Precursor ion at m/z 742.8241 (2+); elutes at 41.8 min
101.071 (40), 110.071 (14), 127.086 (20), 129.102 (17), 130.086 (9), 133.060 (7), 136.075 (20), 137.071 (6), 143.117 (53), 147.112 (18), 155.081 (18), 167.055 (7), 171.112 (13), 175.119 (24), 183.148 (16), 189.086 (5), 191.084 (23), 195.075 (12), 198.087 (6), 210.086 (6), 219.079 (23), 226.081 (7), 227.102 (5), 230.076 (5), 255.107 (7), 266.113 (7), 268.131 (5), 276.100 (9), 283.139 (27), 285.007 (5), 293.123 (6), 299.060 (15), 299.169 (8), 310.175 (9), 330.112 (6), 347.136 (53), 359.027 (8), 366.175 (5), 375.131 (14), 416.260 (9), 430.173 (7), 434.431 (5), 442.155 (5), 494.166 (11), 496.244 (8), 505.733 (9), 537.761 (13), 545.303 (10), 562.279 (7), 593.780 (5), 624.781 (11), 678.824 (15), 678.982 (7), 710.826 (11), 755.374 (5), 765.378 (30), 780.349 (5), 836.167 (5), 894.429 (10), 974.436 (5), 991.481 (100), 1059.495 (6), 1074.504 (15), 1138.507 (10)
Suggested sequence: M[Oxidation]AQM[Oxidation]PEGYELQR (99%)
Mods: oxidation on M1 and oxidation on M4
Calculated mass: 1483.6436 Da
Mass error: -6.7 ppm
Intensity explained: 51%
Bond coverage: 8 of 11
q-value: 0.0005
Precursor neutral mass: 1483.634 Da
Order not fixed by the main ion series: M1-A2, G7-Y8, L10-Q11
Interpreted peaks:
101.071  immonium Q
136.075  immonium Y
155.081  b2-CH4SO
175.119  y1
191.084  a2
219.079  b2
283.139  b3-CH4SO
330.112  b3-NH3
347.136  b3
416.260  y3
430.173  b4-CH4SO
494.166  b4
496.244  y8++
545.303  y4
624.781  y10-H2O++
710.826  prec-CH4SO++
765.378  y6
894.429  y7
991.481  y8
1138.507  y9

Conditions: Peptides were produced with trypsin as the protease. Mass spectrometer Q Exactive, fragmentation HCD.